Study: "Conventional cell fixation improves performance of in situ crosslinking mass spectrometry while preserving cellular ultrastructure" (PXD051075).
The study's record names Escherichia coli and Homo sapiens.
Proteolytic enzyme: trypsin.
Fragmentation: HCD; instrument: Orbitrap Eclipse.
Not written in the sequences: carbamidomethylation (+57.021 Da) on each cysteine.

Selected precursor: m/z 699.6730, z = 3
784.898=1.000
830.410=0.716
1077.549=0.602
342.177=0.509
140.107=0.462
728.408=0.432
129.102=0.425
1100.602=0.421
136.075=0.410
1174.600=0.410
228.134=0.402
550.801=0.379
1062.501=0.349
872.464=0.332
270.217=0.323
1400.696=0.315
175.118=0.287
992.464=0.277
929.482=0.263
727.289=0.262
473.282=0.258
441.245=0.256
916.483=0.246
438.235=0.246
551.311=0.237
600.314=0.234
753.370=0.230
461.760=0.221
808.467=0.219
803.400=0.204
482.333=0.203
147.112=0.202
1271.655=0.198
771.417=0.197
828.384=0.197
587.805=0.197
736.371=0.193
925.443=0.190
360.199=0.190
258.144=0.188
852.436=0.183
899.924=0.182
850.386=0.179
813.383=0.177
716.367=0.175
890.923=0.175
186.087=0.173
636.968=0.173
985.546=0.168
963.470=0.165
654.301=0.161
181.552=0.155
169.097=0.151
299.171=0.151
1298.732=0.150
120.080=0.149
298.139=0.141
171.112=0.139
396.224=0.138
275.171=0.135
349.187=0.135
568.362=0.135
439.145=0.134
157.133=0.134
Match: LGQS[Formyl]DPAPLQHQMDIYQK (90%)
Modified residues: formylation on S4; Chemical formula: C91H141N25O30S; Monoisotopic mass: 2095.9997 Da; Mass error: -1.2 ppm; Share of listed intensity explained: 28%; Bond coverage: 11 of 17; Source protein: Transketolase (TKT, P29401); Residues: 187-204; Order not fixed by the main ion series: S4-D5, P8-Q10, Q12-I15
Fragment matches:
784.898=1.000 (y13^2)
830.410=0.716 (?)
1077.549=0.602 (?)
342.177=0.509 (?)
140.107=0.462 (?)
728.408=0.432 (?)
129.102=0.425 (y1-H2O)
1100.602=0.421 (?)
136.075=0.410 (imm(Y))
1174.600=0.410 (?)
228.134=0.402 (?)
550.801=0.379 (?)
1062.501=0.349 (y8)
872.464=0.332 (?)
270.217=0.323 (?)
1400.696=0.315 (y11)
175.118=0.287 (?)
992.464=0.277 (y17^2)
929.482=0.263 (?)
727.289=0.262 (?)
473.282=0.258 (?)
441.245=0.256 (?)
916.483=0.246 (?)
438.235=0.246 (y3)
551.311=0.237 (?)
600.314=0.234 (?)
753.370=0.230 (?)
461.760=0.221 (?)
808.467=0.219 (?)
803.400=0.204 (?)
482.333=0.203 (?)
147.112=0.202 (y1)
1271.655=0.198 (?)
771.417=0.197 (?)
828.384=0.197 (?)
587.805=0.197 (?)
736.371=0.193 (y12^2)
925.443=0.190 (y7)
360.199=0.190 (?)
258.144=0.188 (y2-NH3)
852.436=0.183 (?)
899.924=0.182 (y15^2)
850.386=0.179 (?)
813.383=0.177 (?)
716.367=0.175 (?)
890.923=0.175 (y15-H2O^2)
186.087=0.173 (?)
636.968=0.173 (?)
985.546=0.168 (?)
963.470=0.165 (?)
654.301=0.161 (?)
181.552=0.155 (?)
169.097=0.151 (?)
299.171=0.151 (b3)
1298.732=0.150 (?)
120.080=0.149 (?)
298.139=0.141 (?)
171.112=0.139 (b2)
396.224=0.138 (?)
275.171=0.135 (y2)
349.187=0.135 (?)
568.362=0.135 (?)
439.145=0.134 (?)
157.133=0.134 (?)